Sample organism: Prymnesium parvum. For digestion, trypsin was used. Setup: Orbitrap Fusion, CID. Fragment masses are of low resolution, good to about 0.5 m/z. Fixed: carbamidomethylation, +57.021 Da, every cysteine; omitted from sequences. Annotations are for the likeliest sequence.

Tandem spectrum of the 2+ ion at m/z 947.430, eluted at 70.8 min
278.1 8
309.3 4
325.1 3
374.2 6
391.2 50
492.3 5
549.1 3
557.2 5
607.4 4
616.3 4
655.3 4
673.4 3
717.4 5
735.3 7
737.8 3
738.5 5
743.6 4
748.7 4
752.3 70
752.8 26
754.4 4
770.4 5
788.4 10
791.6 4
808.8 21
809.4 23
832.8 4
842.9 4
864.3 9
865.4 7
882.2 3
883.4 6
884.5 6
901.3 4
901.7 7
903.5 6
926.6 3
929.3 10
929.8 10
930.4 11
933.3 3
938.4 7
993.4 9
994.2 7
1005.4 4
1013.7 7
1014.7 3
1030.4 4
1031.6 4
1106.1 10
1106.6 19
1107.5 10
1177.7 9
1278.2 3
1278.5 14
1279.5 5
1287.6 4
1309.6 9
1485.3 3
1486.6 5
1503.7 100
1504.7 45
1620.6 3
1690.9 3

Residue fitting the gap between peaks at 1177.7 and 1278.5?
Difference 100.8, in line with threonine (T) (residue mass 101.0).

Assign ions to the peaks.
278.1 b2
374.2 b3-NH3
391.2 b3
492.3 y5
607.4 y6
616.3 b5
717.4 b6
735.3 y7
752.3 y14++
770.4 b7-H2O
788.4 b7
809.4 y15++
864.3 y8
883.4 b8-H2O
938.4 parent-H2O++
993.4 y9
1030.4 b9
1106.6 y10
1107.5 y10 M+1
1177.7 y11
1278.5 y12
1279.5 y12 M+1
1287.6 b11
1486.6 y14-NH3
1503.7 y14
1504.7 y14 M+1
1690.9 b15

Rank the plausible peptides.
NYLPQTALEEQDGCAGK [very high, 99%]

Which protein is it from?
Hydroxymethylglutaryl-CoA synthase (AB1Y20_005048, A0AB34J650), residues 20 to 36.

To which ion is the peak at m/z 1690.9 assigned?
m/z: 1690.9 | Ion: b15 | Description: the first 15 residues (NYLPQTALEEQDGCA), charge 1+